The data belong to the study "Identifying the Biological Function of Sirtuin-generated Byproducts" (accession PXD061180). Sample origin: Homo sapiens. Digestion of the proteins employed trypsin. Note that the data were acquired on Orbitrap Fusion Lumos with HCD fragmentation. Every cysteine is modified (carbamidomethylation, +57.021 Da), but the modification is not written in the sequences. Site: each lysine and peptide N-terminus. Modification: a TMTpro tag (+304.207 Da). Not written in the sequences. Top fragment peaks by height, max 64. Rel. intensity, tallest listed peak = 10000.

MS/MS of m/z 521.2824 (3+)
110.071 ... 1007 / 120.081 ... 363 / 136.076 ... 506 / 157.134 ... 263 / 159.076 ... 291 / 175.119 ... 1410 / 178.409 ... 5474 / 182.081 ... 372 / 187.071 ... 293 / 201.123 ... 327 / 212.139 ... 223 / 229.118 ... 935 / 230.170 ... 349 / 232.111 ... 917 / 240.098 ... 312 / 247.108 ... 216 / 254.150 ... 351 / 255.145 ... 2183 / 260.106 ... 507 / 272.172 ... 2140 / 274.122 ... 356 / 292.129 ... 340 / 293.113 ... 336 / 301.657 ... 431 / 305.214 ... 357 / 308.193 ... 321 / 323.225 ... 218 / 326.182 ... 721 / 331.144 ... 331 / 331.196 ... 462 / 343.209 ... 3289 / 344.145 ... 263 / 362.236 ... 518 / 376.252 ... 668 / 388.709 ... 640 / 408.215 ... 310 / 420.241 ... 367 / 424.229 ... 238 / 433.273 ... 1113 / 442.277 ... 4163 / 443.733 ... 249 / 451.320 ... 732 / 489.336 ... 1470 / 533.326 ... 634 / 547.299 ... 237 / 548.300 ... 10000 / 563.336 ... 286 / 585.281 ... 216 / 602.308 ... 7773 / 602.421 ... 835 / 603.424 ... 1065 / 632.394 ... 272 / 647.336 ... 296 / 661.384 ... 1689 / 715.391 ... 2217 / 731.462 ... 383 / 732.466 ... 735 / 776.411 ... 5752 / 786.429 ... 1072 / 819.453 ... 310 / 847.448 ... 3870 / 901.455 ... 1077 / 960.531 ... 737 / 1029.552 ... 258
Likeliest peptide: GADIDALCVAPR (high, 99%)
Mods: only the fixed ones | Chemical formula: C60[13C]7H113N17[15N]2O21S | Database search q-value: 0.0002 | Measured neutral mass: 1560.825 Da | Order not fixed by the main ion series: none
Annotated peaks: 159.08 internal-AD-CO; 175.12 y1; 187.07 internal-AD; 201.12 internal-DI-CO; 229.12 internal-DI; 232.11 internal-CV-CO; 255.15 y2-NH3; 260.11 internal-CV; 272.17 y2; 274.12 internal-LC; 301.66 y5(2+); 305.21 cleaved tag; 326.18 y3-NH3; 331.14 internal-CVA; 343.21 y3; 344.15 internal-DID; 362.24 b1; 433.27 b2; 442.28 y4; 548.30 b3; 585.28 y5-NH3; 602.31 y5; 661.38 b4; 715.39 y6; 776.41 b5; 786.43 y7; 819.45 a6; 847.45 b6; 901.46 y8; 960.53 b7